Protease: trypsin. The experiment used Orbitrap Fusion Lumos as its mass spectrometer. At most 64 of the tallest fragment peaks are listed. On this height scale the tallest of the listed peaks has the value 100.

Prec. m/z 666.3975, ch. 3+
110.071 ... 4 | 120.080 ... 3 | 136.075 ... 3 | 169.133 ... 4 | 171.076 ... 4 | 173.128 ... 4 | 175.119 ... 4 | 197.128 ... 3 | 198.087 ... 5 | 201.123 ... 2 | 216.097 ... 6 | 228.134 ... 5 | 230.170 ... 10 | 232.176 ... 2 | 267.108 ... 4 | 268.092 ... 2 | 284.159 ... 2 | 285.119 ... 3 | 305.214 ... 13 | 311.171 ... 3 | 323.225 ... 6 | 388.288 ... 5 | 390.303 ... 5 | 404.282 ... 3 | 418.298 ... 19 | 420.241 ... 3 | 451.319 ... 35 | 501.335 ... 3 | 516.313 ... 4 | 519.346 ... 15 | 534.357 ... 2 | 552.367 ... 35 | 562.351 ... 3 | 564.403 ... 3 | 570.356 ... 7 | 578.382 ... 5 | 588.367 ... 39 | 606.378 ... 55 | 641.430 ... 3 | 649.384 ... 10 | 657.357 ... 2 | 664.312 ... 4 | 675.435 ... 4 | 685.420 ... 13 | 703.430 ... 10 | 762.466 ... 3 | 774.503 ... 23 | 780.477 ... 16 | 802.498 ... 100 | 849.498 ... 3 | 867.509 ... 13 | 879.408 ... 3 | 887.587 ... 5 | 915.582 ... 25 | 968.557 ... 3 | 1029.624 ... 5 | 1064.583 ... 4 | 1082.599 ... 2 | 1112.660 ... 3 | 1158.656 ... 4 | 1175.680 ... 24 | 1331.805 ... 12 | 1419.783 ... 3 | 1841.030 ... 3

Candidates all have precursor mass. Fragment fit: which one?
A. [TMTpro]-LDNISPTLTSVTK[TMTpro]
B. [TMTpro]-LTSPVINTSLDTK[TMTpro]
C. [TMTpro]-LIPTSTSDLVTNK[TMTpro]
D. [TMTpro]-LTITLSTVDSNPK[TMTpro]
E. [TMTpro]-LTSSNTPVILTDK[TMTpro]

Chosen: B ([TMTpro]-LTSPVINTSLDTK[TMTpro]). Series b and y, matched ions: 4 for A, 13 for B, 2 for C, 4 for D and 5 for E.

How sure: very strong
Assignments: y1 = 451.32 | y2 = 552.37 | y4 = 780.48 | y5 = 867.51 | y6 = 968.56 | y7 = 1082.60 | b1 = 418.30 | b2 = 519.35 | b3 = 606.38 | b4 = 703.43 | b5 = 802.50 | b6 = 915.58 | b7 = 1029.62 | y2-H2O = 534.36 | y3-H2O = 649.38 | y4-H2O = 762.47 | y5-H2O = 849.50 | y7-H2O = 1064.58 | b2-H2O = 501.34 | b3-H2O = 588.37 | b4-H2O = 685.42 | b8-H2O = 1112.66 | a1 = 390.30 | a3 = 578.38 | a4 = 675.44 | a5 = 774.50 | a6 = 887.59 | int PV-CO = 169.13 | int SL-CO = 173.13 | int PV = 197.13 | int NT-H2O = 198.09 | int SL = 201.12 | int NT = 216.10 | int IN = 228.13 | int SPV = 284.16 | tag ion = 305.21